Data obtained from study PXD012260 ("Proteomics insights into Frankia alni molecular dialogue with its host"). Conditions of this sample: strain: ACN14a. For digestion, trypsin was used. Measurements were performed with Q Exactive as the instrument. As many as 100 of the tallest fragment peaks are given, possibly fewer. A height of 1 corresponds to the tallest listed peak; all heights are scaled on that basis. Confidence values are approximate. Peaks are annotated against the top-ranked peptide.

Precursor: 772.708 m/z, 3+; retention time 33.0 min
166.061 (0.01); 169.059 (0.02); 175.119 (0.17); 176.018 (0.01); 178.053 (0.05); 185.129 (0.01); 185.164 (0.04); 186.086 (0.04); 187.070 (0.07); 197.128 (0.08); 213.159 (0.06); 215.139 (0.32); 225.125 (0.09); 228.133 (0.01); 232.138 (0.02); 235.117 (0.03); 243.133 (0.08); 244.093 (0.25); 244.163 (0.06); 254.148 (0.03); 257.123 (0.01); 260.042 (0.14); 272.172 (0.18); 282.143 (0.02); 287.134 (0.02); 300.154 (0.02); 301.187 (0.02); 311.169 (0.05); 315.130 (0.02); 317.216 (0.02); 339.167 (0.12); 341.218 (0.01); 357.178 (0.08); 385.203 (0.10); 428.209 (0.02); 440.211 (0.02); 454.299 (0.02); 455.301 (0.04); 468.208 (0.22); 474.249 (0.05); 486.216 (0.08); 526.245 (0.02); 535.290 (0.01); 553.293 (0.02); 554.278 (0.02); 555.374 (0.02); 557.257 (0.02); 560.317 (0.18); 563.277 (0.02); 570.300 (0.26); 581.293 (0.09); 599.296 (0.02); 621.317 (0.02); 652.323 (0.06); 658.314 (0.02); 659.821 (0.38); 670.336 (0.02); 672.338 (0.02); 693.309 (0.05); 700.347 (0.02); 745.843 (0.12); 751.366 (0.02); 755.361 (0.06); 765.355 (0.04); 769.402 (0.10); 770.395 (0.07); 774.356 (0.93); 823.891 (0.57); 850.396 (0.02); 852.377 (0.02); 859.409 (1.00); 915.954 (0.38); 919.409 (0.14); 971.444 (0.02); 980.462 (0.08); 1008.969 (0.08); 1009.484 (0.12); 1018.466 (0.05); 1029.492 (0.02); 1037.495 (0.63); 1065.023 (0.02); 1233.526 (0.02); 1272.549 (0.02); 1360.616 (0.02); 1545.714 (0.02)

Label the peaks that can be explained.
- 175.119: y(1)
- 693.309: y(7)
- 919.409: y(9)
- 1018.466: y(10)
- 659.821: y(13) 2+
- 745.843: y(15) 2+
- 774.356: y(16) 2+
- 823.891: y(17) 2+
- 859.409: y(18) 2+
- 915.954: y(19) 2+
- 980.462: y(20) 2+
- 1008.969: y(21) 2+
- 1037.495: y(22) 2+
- 243.133: b(2)
- 300.154: b(3)
- 357.178: b(4)
- 486.216: b(5)
- 599.296: b(6)
- 670.336: b(7)
- 769.402: b(8)
- 287.134: y(2)-NH3
- 765.355: y(16)-H2O 2+
- 850.396: y(18)-H2O 2+
- 225.125: b(2)-H2O
- 282.143: b(3)-H2O
- 339.167: b(4)-H2O
- 468.208: b(5)-H2O
- 581.293: b(6)-H2O
- 652.323: b(7)-H2O
- 215.139: a(2)
- 169.059: internal-GE-H2O
- 185.129: internal-IA
- 187.070: internal-GE
- 197.128: internal-VP
- 228.133: internal-LGG
- 244.093: internal-GGE
- 341.218: internal-IAVG

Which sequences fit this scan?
{"ELGGEIAVGGDSGRVPESAGSSER": "99%"}

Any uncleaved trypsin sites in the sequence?
1 missed, following R14.

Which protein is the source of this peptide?
Uncharacterized protein (FRAAL1317, Q0RR45), residues 114 to 137.

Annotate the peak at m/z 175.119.
Ion: y(1). m/z: 175.119. Corresponds to the last residue (R), charge 1+.

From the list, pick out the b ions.
b2, b3, b4, b5, b6, b7 and b8.